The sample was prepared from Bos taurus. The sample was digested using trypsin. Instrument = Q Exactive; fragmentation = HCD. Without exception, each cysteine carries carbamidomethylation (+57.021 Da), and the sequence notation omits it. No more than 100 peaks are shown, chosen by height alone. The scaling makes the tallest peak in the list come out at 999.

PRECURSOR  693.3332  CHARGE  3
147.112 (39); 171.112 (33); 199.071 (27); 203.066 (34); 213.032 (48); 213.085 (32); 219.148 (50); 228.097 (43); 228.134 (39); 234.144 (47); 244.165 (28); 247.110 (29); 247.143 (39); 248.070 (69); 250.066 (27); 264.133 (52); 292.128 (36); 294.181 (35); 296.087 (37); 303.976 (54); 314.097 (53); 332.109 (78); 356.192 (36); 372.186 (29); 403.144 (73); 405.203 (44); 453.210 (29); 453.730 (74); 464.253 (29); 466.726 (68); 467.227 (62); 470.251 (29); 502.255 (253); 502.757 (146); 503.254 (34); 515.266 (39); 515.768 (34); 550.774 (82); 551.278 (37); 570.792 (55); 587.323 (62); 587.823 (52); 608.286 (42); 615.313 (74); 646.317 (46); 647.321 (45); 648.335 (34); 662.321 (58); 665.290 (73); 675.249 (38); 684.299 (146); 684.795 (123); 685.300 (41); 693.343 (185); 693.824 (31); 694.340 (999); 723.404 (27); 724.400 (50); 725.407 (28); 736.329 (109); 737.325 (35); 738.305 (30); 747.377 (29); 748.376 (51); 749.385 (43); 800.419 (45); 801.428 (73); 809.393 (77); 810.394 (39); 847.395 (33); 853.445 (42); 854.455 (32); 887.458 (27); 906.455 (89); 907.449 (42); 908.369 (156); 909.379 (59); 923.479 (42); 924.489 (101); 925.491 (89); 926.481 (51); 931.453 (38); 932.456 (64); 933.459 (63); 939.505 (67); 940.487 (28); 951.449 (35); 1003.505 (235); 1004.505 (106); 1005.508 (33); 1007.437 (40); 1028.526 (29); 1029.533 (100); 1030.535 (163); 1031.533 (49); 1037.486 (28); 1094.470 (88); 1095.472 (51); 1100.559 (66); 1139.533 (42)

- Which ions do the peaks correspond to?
  147.112  y(1) +K
809.393  y(7)
405.203  y(7)++
906.455  y(8) +P
453.730  y(8)++
1003.505  y(9) +P
502.255  y(9)++
931.453  y(18)++
332.109  b(3) +(ac)-SSD
403.144  b(4) +A
675.249  b(7) +SQG
939.505  y(9)-CH4SO
199.071  b(2)-H2O
314.097  b(3)-H2O
372.186  internal-SQGV
502.757  y(9)++ 13C
503.254  y(9)++ 13C2
810.394  y(7) 13C
1004.505  y(9) 13C
1005.508  y(9) 13C2

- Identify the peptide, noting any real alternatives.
  (ac)-SSDASQGVVTTPPPPSM(ox)PHK (prob. 99%)
Probable co-eluting peptide: QYSVGDAPDYDR [z=2] - b(2) 292.128, y(3) 453.210, y(5) 665.290, y(6) 736.329, y(8) 908.369, y(9) 1007.437, y(10) 1094.470